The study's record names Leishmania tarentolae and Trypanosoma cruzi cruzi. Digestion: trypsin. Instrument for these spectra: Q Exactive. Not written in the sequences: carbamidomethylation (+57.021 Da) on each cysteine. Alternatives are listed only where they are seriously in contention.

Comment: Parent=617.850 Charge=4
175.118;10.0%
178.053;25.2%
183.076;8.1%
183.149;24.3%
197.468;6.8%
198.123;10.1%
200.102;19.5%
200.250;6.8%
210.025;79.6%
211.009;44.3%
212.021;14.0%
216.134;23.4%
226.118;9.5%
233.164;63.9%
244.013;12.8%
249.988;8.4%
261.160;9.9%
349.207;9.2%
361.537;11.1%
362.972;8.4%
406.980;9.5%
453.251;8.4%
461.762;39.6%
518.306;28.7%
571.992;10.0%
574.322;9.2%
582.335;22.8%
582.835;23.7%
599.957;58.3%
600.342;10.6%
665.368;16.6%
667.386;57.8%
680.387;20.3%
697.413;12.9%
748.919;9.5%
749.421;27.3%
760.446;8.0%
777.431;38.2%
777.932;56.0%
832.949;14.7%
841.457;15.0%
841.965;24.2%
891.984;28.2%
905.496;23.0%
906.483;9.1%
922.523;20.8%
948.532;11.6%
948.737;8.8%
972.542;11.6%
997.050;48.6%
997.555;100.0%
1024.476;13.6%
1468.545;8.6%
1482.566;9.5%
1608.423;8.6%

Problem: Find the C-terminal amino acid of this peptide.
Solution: It is arginine (R).

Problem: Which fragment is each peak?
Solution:
175.118 → y1 +R
697.413 → y6
349.207 → y6++
922.523 → y8 +PQ
461.762 → y8++
518.306 → y9++ +L
582.335 → y10++ +Q
667.386 → y12++ +VA
748.919 → y13++ +Y
777.431 → y14++ +G
841.457 → y15++ +Q
891.984 → y16++ +T
948.532 → y17++ +I
997.050 → y18++ +P
261.160 → b2 +LF
972.542 → b9
680.387 → y6-NH3
905.496 → y8-NH3
453.251 → y8-NH3++
832.949 → y15-NH3++
233.164 → a2
198.123 → int PQ-CO
200.102 → int AQ
216.134 → int SK
226.118 → int PQ
582.835 → y10++ 13C
777.932 → y14++ 13C
841.965 → y15++ 13C
997.555 → y18++ 13C

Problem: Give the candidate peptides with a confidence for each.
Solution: LFSKPITQGYVAQLPQPAPTRR, probability 0.99

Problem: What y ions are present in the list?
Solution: y1, y6, y8, y9, y10, y12, y13, y14, y15, y16, y17 and y18.

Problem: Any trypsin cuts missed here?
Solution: The count is 1, after R21.